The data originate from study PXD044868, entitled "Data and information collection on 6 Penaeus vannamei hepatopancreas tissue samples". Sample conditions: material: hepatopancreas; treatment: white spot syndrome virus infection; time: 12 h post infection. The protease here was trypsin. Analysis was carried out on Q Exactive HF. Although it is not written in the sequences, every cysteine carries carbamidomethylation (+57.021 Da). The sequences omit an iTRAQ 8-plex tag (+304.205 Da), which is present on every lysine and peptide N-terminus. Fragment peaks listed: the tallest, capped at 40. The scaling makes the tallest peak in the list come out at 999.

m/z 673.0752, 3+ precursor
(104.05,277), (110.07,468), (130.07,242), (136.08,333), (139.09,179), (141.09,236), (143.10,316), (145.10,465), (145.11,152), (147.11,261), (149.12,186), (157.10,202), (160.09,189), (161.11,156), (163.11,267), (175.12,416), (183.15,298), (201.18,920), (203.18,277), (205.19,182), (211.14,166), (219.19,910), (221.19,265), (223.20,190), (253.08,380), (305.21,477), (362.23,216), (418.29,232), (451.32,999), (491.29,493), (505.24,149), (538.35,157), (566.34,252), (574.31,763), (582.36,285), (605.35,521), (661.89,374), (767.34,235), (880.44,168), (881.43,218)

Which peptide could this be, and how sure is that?
KEDVELIMK, probability 0.99

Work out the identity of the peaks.
104.05 -> immonium M | 451.32 -> y1 | 491.29 -> b3++ | 582.36 -> y2 | 605.35 -> b5++ | 661.89 -> b6++